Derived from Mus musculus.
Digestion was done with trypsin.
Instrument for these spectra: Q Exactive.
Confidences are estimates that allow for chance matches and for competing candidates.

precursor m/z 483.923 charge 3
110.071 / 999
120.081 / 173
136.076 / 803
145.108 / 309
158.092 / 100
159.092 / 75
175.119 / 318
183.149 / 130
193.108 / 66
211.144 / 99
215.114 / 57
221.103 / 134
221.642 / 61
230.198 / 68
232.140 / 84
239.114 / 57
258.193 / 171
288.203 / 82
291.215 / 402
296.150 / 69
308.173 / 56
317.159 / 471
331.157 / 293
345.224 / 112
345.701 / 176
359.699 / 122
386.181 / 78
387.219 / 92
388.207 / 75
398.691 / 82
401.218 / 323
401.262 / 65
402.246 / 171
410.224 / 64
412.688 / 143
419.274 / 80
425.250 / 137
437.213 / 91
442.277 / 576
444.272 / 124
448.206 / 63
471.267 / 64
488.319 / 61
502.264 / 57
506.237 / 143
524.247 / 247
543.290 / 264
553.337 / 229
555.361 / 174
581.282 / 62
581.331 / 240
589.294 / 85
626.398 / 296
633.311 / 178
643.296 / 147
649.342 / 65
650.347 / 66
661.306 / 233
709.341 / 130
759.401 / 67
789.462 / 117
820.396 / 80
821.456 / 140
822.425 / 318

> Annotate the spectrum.
y(1) +R = 175.119, y(2) +G = 232.140, y(3) +L = 345.224, y(4) +P = 442.277, y(4)(2+) = 221.642, y(5) +L = 555.361, y(6) +A = 626.398, y(7) +Y = 789.462, b(1) +(itraq4)-Y = 308.173, b(2) +E = 437.213, b(3) +S = 524.247, b(4) +H = 661.306, b(4)(2+) = 331.157, b(5)(2+) +Y = 412.688, b(6)(2+) +A = 448.206, y(1)-NH3 = 158.092, y(2)-NH3 = 215.114, y(4)-NH3 = 425.250, b(3)-H2O = 506.237, b(4)-H2O = 643.296, a(4) = 633.311, int. LP-CO = 183.149, int. LP = 211.144, immonium H = 110.071, immonium Y = 136.076, whole tag = 145.108

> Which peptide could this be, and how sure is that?
1. (itraq4)-YESHYALPLGR, 0.99

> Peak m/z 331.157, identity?
The peak at m/z 331.157 is the ion b(4)(2+), which here means the first 4 residues (YESH), charge 2+.

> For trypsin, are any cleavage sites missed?
No site was missed.

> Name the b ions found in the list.
b1, b2, b3, b4, b5 and b6.